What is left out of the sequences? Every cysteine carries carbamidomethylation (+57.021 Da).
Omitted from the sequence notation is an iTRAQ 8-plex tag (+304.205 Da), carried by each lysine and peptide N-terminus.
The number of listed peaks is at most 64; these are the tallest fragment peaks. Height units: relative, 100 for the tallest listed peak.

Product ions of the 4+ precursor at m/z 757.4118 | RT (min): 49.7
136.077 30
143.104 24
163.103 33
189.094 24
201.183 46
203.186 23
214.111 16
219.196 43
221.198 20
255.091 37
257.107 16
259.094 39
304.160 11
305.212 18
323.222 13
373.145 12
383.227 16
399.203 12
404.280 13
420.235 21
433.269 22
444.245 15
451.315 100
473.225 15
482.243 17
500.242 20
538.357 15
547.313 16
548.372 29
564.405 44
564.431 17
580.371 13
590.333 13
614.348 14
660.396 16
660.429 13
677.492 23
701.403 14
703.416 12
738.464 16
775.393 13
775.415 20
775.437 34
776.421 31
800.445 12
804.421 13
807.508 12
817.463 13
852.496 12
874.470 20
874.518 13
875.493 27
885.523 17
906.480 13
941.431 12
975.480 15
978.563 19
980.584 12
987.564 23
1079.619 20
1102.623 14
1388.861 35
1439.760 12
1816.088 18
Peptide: QNIDVLNSGFGVVASAATGDEILK
How sure: 0.90
Formula: C119[13C]14H220N34[15N]2O43
Theoretical neutral mass: 3025.6545 Da
Mass error: -12.0 ppm
Backbone bonds with an ion: 10 of 23
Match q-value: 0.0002
Order taken from the database: V5-L6, N7-A17, G19-E21
Labelled peaks: 305.212: tag ion; 433.269: b1; 451.315: y1; 547.313: b2; 564.405: y2; 660.396: b3; 677.492: y3; 775.415: b4; 978.563: y6; 987.564: b6; 1079.619: y7

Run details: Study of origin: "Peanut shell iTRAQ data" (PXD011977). The sample was prepared from Arachis hypogaea. The sample: run type: fraction series; material: shell; extract: high-pH reversed-phase peptide fraction; itraq channels: mixed treatment conditions. For digestion, trypsin was used. What were the spectra measured on? TripleTOF 5600.